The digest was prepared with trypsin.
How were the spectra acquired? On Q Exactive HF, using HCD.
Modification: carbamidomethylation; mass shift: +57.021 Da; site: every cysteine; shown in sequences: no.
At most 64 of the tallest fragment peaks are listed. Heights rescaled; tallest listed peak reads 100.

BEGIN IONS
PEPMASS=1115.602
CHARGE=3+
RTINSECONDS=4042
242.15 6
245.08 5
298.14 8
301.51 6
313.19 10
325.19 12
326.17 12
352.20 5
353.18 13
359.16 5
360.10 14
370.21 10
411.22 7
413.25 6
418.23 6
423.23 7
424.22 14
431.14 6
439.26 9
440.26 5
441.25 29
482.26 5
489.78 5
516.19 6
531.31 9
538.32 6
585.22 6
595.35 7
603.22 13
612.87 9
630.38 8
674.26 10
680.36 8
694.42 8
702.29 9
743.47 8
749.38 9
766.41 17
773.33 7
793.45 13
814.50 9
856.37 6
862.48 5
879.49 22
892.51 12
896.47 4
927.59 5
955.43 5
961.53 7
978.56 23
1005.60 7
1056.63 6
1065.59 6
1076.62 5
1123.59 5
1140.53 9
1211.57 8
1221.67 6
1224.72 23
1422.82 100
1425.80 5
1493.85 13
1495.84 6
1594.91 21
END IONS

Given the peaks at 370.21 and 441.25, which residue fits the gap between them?
gap=71.04; residue=alanine (A); residue mass=71.04

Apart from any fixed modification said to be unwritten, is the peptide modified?
No modifications to list.

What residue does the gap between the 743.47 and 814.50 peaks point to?
Peak-to-peak difference 71.03; matches alanine (A), residue mass 71.04.

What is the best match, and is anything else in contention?
1) QAGLAPEVIVSGVDEDAVTAPTPAELALVLAEAK	99%

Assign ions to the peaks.
242.15 internal AGL, 245.08 internal DE, 298.14 internal APE, 313.19 internal AGLA, 326.17 internal PEV, 352.20 b4-H2O+, 353.18 b4-NH3+, 359.16 internal SGVD, 360.10 internal DED, 370.21 b4+, 411.22 internal LAPE, 413.25 a5+, 418.23 y4+, 423.23 b5-H2O+, 424.22 b5-NH3+, 431.14 internal DEDA, 439.26 internal PEVI, 441.25 b5+, 482.26 internal PAELA, 531.31 y5+, 538.32 internal PEVIV, 595.35 internal PAELAL, 612.87 y12++, 630.38 y6+, 743.47 y7+, 749.38 b8-NH3+, 766.41 b8+, 814.50 y8+, 862.48 b9-NH3+, 879.49 b9+, 927.59 y9+, 961.53 b10-NH3+, 978.56 b10+, 1056.63 y10+, 1065.59 b11+, 1221.67 b13+, 1224.72 y12+, 1422.82 y14+, 1493.85 y15+, 1594.91 y16+

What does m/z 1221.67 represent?
m/z 1221.67 represents b13+, namely the first 13 residues (QAGLAPEVIVSGV), charge 1+.